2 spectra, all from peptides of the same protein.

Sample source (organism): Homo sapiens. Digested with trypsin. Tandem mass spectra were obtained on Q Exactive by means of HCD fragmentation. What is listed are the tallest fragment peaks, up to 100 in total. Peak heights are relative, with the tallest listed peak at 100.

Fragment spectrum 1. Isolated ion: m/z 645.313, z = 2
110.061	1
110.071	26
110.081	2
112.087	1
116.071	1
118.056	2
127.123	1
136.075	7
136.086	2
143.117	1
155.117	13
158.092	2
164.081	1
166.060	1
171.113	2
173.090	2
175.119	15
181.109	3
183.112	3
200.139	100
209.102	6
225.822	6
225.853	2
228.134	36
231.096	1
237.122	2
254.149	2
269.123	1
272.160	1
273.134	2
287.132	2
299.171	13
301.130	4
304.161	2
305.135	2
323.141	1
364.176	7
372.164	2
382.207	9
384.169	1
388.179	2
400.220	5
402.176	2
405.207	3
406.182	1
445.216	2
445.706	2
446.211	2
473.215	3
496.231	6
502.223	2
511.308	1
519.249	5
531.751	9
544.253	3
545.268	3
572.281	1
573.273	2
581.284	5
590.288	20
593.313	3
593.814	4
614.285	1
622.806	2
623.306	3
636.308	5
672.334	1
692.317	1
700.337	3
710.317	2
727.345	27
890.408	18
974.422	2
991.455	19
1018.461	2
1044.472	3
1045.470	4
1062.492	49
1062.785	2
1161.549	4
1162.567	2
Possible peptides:
* [Carbamidomethyl]-AVATYHANTER (prob. 85%)
Peak identities: 175.119: y1, 304.161: y2, 405.207: y3, 519.249: y4, 590.288: y5, 727.345: y6, 364.176: y6^2, 890.408: y7, 445.706: y7^2, 991.455: y8, 496.231: y8^2, 1062.492: y9, 531.751: y9^2, 1161.549: y10, 581.284: y10^2, 228.134: b2, 299.171: b3, 400.220: b4, 700.337: b6, 158.092: y1-NH3, 287.132: y2-NH3, 388.179: y3-NH3, 502.223: y4-NH3, 572.281: y5-H2O, 710.317: y6-NH3, 974.422: y8-NH3, 1044.472: y9-H2O, 1045.470: y9-NH3, 382.207: b4-H2O, 545.268: b5-H2O, 200.139: a2, 636.308: p-H2O^2, 143.117: internal VA-CO, 171.113: internal VA, 173.090: internal AT, 181.109: internal HA-CO, 209.102: internal HA, 231.096: internal TE, 254.149: internal VAT-H2O, 272.160: internal VAT, 273.134: internal YH-CO, 301.130: internal YH, 372.164: internal YHA, 402.176: internal TYH, 473.215: internal ATYH, 110.071: immonium H, 112.087: immonium R-NH3, 136.075: immonium Y

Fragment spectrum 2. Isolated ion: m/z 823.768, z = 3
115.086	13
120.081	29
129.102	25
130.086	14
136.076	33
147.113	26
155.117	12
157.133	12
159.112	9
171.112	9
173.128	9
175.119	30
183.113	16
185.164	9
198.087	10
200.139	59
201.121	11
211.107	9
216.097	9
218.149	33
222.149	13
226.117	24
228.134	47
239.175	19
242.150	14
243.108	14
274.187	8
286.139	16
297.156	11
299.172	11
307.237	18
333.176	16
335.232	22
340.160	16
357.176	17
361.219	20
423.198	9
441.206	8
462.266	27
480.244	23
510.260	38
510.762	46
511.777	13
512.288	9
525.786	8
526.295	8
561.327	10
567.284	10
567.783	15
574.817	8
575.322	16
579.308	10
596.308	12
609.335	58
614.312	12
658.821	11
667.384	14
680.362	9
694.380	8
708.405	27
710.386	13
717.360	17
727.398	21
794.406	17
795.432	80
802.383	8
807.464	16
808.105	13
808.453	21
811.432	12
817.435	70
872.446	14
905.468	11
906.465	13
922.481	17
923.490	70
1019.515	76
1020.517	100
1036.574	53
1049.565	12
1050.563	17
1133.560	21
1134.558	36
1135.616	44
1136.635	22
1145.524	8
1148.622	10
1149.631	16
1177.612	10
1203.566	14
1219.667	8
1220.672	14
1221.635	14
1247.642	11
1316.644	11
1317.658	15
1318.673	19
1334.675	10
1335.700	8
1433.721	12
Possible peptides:
* NLEGSLIYEDSIVLQSVFTSVR (prob. 99%)
Peak identities: 175.119: y1, 274.187: y2, 361.219: y3, 462.266: y4, 609.335: y5, 708.405: y6, 795.432: y7, 923.490: y8, 1036.574: y9, 228.134: b2, 357.176: b3, 614.312: b6, 727.398: b7, 1433.721: b13, 906.465: y8-NH3, 211.107: b2-NH3, 596.308: b6-H2O, 872.446: b8-H2O, 1316.644: b12-H2O, 200.139: a2, 120.081: immonium F, 136.076: immonium Y, 1317.658: b12-H2O M+1

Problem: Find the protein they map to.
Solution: SWI/SNF-related matrix-associated actin-dependent regulator of chromatin subfamily A member 4 (SMARCA4, P51532).